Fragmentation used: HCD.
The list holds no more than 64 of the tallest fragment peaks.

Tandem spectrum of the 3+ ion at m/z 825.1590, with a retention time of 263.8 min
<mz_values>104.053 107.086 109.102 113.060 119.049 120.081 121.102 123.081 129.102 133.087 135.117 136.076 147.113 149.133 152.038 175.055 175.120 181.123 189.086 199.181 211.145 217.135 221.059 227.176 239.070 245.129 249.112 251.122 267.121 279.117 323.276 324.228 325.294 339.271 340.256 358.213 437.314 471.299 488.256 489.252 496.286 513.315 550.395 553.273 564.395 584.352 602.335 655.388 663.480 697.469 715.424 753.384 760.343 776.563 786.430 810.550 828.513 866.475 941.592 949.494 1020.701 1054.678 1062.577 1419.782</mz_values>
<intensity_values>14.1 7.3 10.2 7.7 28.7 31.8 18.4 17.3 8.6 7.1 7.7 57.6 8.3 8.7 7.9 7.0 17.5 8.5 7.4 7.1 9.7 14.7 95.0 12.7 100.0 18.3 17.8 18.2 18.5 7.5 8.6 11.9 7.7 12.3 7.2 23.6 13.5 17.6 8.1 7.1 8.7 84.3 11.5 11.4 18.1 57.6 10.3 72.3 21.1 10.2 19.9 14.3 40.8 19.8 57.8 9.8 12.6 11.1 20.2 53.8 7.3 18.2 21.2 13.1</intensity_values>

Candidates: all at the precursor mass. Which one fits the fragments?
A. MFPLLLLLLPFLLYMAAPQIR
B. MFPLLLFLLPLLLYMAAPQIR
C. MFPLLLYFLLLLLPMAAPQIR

MFPLLLLLLPFLLYMAAPQIR, labeled A.

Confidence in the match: 99%
Matched peaks: 104.053 immonium M | 120.081 immonium F | 136.076 immonium Y | 175.120 y1 | 199.181 int LL-CO | 211.145 int PL | 217.135 int FP-CO | 227.176 int LL | 245.129 int FP | 251.122 a2 | 279.117 b2 | 324.228 int PLL | 358.213 int FPL | 437.314 int PLLL | 471.299 int FPLL | 489.252 b4 | 496.286 y4-NH3 | 513.315 y4 | 550.395 int PLLLL | 584.352 y5 | 602.335 b5 | 655.388 y6 | 663.480 int PLLLLL | 715.424 b6 | 786.430 y7 | 828.513 b7 | 941.592 b8 | 949.494 y8 | 1054.678 b9 | 1062.577 y9 | 1419.782 y12